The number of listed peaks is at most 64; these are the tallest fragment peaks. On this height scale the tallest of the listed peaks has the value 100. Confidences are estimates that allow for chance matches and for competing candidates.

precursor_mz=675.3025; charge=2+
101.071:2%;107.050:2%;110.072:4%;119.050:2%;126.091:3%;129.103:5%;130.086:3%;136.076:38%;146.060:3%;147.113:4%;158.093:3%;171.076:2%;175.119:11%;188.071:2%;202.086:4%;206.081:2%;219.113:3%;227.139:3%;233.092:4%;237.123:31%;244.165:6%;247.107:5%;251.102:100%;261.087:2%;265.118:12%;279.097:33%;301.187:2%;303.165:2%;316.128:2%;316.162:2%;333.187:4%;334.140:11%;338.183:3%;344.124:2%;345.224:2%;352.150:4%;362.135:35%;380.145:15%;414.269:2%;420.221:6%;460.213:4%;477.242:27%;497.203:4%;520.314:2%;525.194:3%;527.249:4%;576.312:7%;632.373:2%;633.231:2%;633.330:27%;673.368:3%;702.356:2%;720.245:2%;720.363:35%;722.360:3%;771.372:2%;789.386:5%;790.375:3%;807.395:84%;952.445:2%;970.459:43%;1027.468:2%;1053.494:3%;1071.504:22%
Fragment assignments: 175.119 (y1 +R), 333.187 (y3 +GT), 420.221 (y4 +S), 477.242 (y5 +G), 576.312 (y6 +V), 633.330 (y7 +G), 720.363 (y8 +S), 807.395 (y9 +S), 970.459 (y10 +Y), 1071.504 (y11 +T), 279.097 (b2 +DY), 380.145 (b3 +T), 158.093 (y1-NH3), 316.162 (y3-NH3), 460.213 (y5-NH3), 702.356 (y8-H2O), 789.386 (y9-H2O), 790.375 (y9-NH3), 952.445 (y10-H2O), 1053.494 (y11-H2O), 527.249 (y11-H2O++), 261.087 (b2-H2O), 362.135 (b3-H2O), 525.194 (b4-H2O), 251.102 (a2), 352.150 (a3), 237.123 (int YT-CO), 247.107 (int YT-H2O), 265.118 (int YT), 136.076 (Imm-Y)
Best match: DYTYSSGVGSGTR
Estimated confidence: 99%
Next best: none close
Mass error: +0.7 ppm
Share of listed intensity explained: 85%
Taxon: Drosophila melanogaster
Observed mass: 1348.590 Da
Cleavage: one end was not made by the enzyme
Order taken from the database: D1-Y2, G11-T12

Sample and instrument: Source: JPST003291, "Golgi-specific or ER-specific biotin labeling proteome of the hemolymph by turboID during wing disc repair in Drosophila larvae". The sample under study is from Drosophila melanogaster. Recorded for this sample: material: larval hemolymph; genotype: fat body Mgat2-V5-TurboID (Golgi-targeted); treatment: wing disc ablation. Protease for the digest: trypsin. Spectra from Q Exactive, fragmentation method HCD.